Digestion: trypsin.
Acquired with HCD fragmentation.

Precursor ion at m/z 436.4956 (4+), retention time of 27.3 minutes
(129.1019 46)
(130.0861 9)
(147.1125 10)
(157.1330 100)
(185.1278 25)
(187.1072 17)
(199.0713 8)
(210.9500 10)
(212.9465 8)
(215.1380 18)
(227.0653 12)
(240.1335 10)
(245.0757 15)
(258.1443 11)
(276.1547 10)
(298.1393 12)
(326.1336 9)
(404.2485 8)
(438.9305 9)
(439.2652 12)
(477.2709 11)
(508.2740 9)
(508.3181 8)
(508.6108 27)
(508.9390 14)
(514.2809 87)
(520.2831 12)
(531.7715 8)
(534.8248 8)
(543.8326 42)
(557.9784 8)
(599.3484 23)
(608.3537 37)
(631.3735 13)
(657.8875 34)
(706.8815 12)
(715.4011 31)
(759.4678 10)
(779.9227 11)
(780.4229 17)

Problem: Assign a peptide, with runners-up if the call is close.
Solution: ALEDVEAKQKNLKEK
Confidence in the match: secure

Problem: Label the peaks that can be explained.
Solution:
157.1330 → a2
129.1019 → y1-H2O
543.8326 → y9(2+)
608.3537 → y10(2+)
657.8875 → y11(2+)
715.4011 → y12(2+)
185.1278 → b2
599.3484 → y10-H2O(2+)
780.4229 → y13(2+) isotope
245.0757 → int(ED)
631.3735 → y5
706.8815 → y12-NH3(2+)
520.2831 → y13(3+)
227.0653 → int(ED-H2O)
439.2652 → y11(3+) isotope
779.9227 → y13(2+)
477.2709 → y12(3+)
258.1443 → y2-H2O
759.4678 → y6
147.1125 → y1
276.1547 → y2
438.9305 → y11(3+)
130.0861 → y1-NH3
534.8248 → y9-H2O(2+)
404.2485 → y3
557.9784 → y14(3+)
508.3181 → y8(2+)

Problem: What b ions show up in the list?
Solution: b2.

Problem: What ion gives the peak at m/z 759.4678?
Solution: That peak, m/z 759.4678, is y6: the last 6 residues (KNLKEK), charge 1+.

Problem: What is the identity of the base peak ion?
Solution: m/z: 157.1330 | Ion: a2 | Description: the first 2 residues (AL), charge 1+, minus CO

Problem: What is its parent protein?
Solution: MORC family CW-type zinc finger protein 1 (MORC1, Q86VD1), residues 328 to 342.